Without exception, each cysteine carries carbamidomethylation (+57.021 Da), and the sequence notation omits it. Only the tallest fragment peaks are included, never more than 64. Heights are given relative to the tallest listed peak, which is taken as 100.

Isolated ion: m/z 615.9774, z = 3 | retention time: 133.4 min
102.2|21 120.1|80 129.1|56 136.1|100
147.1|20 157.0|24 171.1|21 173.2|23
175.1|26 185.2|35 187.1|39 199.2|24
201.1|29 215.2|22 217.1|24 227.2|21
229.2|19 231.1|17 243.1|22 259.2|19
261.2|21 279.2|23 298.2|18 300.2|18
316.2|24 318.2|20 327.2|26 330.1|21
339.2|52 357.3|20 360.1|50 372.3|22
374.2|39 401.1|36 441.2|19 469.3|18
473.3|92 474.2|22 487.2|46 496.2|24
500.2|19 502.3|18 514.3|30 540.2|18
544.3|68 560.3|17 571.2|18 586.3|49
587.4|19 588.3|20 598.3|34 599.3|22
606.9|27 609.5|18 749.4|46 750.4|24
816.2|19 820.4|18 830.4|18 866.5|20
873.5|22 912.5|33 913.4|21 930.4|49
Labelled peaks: -
Putative IDs: none found

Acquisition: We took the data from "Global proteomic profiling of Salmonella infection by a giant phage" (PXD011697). Sample details: organism: Salmonella enterica serovar Typhimurium; material: cells; medium: M9CA medium with glucose. Cleaved with trypsin. The instrument was Orbitrap Fusion Lumos. Fragment masses are of low resolution, good to about 0.5 m/z.